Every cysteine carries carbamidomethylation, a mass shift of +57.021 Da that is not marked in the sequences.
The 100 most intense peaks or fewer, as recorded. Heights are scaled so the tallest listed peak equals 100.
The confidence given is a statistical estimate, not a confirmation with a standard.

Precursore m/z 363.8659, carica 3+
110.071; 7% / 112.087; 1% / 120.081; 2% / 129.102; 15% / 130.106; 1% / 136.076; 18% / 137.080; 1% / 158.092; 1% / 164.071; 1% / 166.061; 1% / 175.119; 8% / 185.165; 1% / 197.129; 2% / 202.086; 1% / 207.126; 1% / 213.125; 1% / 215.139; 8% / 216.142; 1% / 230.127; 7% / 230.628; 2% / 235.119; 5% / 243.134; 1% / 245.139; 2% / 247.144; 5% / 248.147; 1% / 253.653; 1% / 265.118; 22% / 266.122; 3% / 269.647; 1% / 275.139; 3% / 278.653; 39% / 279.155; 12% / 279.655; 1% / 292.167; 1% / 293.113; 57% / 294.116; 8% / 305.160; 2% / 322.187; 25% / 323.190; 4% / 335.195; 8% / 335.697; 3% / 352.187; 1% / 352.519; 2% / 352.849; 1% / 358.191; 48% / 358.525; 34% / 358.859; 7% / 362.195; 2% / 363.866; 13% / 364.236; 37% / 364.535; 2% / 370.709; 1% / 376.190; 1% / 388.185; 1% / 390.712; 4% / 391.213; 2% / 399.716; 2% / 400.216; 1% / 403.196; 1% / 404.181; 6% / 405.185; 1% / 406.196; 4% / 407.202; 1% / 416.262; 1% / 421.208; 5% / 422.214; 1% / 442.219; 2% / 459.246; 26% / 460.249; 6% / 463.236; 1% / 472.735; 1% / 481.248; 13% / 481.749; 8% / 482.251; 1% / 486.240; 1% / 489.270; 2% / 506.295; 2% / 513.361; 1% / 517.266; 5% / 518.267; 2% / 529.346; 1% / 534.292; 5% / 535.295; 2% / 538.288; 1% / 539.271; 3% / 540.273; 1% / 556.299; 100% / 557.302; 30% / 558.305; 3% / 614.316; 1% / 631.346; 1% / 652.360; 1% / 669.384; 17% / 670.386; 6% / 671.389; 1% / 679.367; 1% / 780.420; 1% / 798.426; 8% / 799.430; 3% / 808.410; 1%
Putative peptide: KYEIPHFR
ID confidence: 99%
Modified residues: none; Elemental formula: C52H76N14O12; Calculated mass: 1088.5767 Da; Precursor error: -0.8 ppm
Fragment assignments: H immonium (110.071) | R-NH3 immonium (112.087) | F immonium (120.081) | Y immonium (136.076) | Y immonium M+1 (137.080) | y1-NH3 (158.092) | y1 (175.119) | int. PH-CO (207.126) | int. EI-CO (215.139) | int. EI-CO M+1 (216.142) | y3++ (230.127) | y3++ M+1 (230.628) | int. PH (235.119) | int. EI (243.134) | int. YE-CO (265.118) | int. YE-CO M+1 (266.122) | b2-NH3 (275.139) | y4++ (278.653) | y4++ M+1 (279.155) | y4++ M+2 (279.655) | b2 (292.167) | int. YE (293.113) | int. YE M+1 (294.116) | y2-NH3 (305.160) | y2 (322.187) | y2 M+1 (323.190) | y5++ (335.195) | y5++ M+1 (335.697) | parent-NH3+++ (358.191) | parent-NH3+++ M+1 (358.525) | parent-NH3+++ M+2 (358.859) | parent+++ (363.866) | b6-NH3++ (376.190) | int. YEI-H2O (388.185) | y6-H2O++ (390.712) | y6-H2O++ M+1 (391.213) | y6++ (399.716) | y6++ M+1 (400.216) | b3-H2O (403.196) | b3-NH3 (404.181) | b3-NH3 M+1 (405.185) | int. YEI (406.196) | int. YEI M+1 (407.202) | b3 (421.208) | b3 M+1 (422.214) | y3-NH3 (442.219) | y3 (459.246) | y3 M+1 (460.249) | y7-NH3++ (472.735) | y7++ (481.248) | y7++ M+1 (481.749) | y7++ M+2 (482.251) | a4 (506.295) | b4-NH3 (517.266) | b4-NH3 M+1 (518.267) | b4 (534.292) | b4 M+1 (535.295) | y4-H2O (538.288) | y4-NH3 (539.271) | y4-NH3 M+1 (540.273) | y4 (556.299) | y4 M+1 (557.302) | y4 M+2 (558.305) | b5-NH3 (614.316) | b5 (631.346) | y5-NH3 (652.360) | y5 (669.384) | y5 M+1 (670.386) | y5 M+2 (671.389) | y6-H2O (780.420) | y6 (798.426) | y6 M+1 (799.430)

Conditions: Sample conditions: run type: standard. Which fragmentation method? HCD. Source: synthetic peptides.